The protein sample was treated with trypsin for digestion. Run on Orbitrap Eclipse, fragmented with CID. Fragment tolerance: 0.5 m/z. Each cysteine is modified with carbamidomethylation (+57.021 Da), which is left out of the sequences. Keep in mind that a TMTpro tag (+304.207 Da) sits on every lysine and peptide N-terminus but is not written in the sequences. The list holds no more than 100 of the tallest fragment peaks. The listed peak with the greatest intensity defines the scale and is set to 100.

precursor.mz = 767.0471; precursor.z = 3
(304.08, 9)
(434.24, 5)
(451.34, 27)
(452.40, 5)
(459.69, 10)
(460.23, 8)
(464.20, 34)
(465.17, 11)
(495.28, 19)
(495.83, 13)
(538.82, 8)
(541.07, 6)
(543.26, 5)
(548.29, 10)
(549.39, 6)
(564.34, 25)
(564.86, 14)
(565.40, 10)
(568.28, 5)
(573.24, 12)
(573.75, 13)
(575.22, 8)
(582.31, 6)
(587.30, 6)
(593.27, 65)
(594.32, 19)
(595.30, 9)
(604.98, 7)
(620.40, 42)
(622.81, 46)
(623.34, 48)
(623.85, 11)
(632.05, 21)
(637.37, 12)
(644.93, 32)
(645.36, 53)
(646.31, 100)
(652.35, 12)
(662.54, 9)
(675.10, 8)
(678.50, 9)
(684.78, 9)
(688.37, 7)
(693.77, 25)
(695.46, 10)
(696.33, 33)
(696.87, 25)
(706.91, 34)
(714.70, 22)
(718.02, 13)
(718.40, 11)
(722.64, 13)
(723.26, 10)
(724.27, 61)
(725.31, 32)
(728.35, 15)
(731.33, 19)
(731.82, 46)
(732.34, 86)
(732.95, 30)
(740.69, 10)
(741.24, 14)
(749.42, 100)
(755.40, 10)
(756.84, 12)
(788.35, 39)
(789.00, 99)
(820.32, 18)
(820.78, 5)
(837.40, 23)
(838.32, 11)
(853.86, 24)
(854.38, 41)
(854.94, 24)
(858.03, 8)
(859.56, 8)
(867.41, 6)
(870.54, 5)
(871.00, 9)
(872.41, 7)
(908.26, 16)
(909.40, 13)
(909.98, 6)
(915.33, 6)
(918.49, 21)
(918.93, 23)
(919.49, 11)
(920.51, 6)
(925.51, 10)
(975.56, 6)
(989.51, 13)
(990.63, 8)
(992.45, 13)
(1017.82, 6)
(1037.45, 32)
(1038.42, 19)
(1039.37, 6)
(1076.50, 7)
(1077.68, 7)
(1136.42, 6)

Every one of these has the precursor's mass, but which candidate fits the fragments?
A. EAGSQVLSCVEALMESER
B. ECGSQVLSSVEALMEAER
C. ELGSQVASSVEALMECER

C fits best. The matched b and y ions number 4 for A, 4 for B and 14 for C.

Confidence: 99%
Peaks accounted for: 732.34 (b(12)^2), 593.27 (y(4)), 724.27 (y(5)), 622.81 (b(10)-H2O^2), 854.38 (b(14)^2), 788.35 (b(13)^2), 464.20 (y(3)), 696.33 (b(11)^2), 1037.45 (y(8)), 725.31 (y(5) M+1), 837.40 (y(6)), 918.49 (b(6) or b(15)^2), 632.05 (b(10)^2), 594.32 (y(4) M+1), 1038.42 (y(8) M+1), 820.32 (y(6)-NH3), 908.26 (y(7)), 741.24 (y(13)^2), 989.51 (b(7)), 465.17 (y(3) M+1), 838.32 (y(6) M+1), 304.08 (y(2)), 575.22 (y(4)-H2O), 990.63 (b(7) M+1), 1076.50 (b(8)), 1136.42 (y(9)), 582.31 (b(9)^2), 434.24 (b(1))